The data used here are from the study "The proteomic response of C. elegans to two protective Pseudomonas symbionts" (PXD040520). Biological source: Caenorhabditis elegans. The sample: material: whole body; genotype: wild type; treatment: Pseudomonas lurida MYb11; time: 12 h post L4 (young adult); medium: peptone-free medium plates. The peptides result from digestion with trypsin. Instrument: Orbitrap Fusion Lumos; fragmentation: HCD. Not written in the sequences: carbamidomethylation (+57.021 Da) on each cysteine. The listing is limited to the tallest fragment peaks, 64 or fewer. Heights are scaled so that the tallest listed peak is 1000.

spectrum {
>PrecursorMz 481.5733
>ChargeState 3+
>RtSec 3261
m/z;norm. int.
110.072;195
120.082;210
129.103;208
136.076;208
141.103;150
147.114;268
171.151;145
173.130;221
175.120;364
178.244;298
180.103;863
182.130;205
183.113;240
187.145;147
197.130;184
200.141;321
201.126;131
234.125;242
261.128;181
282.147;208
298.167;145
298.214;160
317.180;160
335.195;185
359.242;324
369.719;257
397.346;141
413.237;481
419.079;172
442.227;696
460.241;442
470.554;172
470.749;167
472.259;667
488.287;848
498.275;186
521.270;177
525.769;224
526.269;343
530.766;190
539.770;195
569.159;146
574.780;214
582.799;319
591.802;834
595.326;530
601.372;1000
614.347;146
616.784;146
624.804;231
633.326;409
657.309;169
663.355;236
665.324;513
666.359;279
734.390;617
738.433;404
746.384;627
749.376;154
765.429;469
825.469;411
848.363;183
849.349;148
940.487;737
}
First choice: IM[+15.9949]NQDSHIELAR [very high, 99%]
PTMs: oxidation on M2; Molecular formula: C59H99N19O21S; Theoretical neutral mass: 1441.6984 Da; Matched intensity: 41%; Bond coverage: 9 of 11; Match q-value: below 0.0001; From protein: Putative pyrroline-5-carboxylate reductase 4 (pycr-4, Q20848); Position in protein: 157-168; Taxon: Caenorhabditis elegans; Observed mass: 1441.698 Da; Residues whose order the peaks leave open: N3-Q4, L10-A11
What each peak is:
175.120	y1
359.242	y3
488.287	y4
601.372	y5
738.433	y6
369.719	y6++
825.469	y7
413.237	y7++
940.487	y8
470.749	y8++
591.802	y10++
665.324	y11++
261.128	b2
525.769	y9-H2O++
526.269	y9-NH3++
582.799	y10-H2O++
197.130	b2-CH4SO
460.241	precursor-CH4SO+++
110.072	imm H
Another precursor seems to contribute: VVVAPPPER (2+), giving b3 298.214, y4 498.275, y5 595.326, y6 666.359, y7 765.429